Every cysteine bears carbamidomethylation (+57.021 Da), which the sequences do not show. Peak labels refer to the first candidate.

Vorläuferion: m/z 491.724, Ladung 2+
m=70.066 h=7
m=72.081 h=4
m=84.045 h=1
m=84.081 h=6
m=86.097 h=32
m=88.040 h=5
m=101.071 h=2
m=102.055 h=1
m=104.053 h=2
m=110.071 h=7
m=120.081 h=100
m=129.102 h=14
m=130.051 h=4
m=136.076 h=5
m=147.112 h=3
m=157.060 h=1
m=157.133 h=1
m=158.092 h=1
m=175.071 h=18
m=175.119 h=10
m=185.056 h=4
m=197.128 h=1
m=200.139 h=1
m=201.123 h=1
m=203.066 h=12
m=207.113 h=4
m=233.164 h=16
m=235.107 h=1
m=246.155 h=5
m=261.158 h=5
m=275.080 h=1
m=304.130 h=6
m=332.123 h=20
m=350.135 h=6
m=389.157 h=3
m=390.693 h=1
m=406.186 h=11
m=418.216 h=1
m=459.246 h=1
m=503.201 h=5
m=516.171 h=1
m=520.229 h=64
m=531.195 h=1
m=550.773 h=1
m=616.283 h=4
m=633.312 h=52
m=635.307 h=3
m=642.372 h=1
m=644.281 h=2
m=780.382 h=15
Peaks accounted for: 86.10 imm L/I, 88.04 a(1), 120.08 imm F, 158.09 y(1)-NH3, 175.07 a(2), 175.12 y(1), 185.06 b(2)-H2O, 203.07 b(2), 207.11 int. SF-CO, 233.16 int. FL-CO, 235.11 int. SF, 246.16 y(2), 261.16 int. FL, 275.08 int. NC, 332.12 b(3)-H2O, 350.14 b(3), 389.16 y(3)-NH3, 390.69 y(6)++, 406.19 y(3), 503.20 y(4)-NH3, 520.23 y(4), 616.28 y(5)-NH3, 633.31 y(5), 780.38 y(6)
Leading candidate: DSFLNCAR
How sure: very high
Mods: only the fixed ones
Intensity explained: 83%
Bonds covered: 6 of 7
Taxon: Nasonia vitripennis
Measured neutral mass: 981.433 Da
Residues whose order the peaks leave open: D1-S2

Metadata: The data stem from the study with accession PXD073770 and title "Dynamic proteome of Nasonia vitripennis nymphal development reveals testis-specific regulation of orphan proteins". The sample was sourced from Nasonia vitripennis. Proteins were subjected to digestion with trypsin. Run on Q Exactive HF.